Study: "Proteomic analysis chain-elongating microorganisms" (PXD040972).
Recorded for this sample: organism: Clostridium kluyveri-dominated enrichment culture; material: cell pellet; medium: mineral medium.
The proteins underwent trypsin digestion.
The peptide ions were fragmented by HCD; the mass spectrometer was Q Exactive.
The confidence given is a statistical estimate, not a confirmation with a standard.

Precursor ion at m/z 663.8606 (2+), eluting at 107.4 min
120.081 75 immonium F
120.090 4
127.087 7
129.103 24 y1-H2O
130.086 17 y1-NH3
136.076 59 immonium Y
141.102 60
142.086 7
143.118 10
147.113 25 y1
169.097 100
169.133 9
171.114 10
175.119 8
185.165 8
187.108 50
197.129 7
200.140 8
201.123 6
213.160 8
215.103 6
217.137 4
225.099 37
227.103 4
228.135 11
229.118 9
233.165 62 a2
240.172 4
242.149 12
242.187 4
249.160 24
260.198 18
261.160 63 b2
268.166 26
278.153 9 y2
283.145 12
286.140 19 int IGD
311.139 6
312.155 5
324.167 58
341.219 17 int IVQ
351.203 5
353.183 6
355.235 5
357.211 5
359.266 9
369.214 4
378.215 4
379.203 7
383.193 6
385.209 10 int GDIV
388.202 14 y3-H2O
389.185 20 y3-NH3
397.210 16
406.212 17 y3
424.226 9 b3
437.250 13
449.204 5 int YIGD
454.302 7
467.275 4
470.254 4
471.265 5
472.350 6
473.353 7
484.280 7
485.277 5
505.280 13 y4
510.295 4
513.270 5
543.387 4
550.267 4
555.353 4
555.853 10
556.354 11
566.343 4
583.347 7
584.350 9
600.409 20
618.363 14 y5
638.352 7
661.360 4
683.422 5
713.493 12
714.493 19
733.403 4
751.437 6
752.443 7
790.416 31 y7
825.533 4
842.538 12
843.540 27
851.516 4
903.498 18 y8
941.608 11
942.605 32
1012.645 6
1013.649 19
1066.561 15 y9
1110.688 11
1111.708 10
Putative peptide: IFYIGDIVQMK (confidence 99%)
Elemental formula: C63H99N13O16S
Calculated monoisotopic mass: 1325.7053 Da
Explained intensity: 36%
Precursor neutral mass: 1325.707 Da
Order taken from the database: I1-F2, G5-D6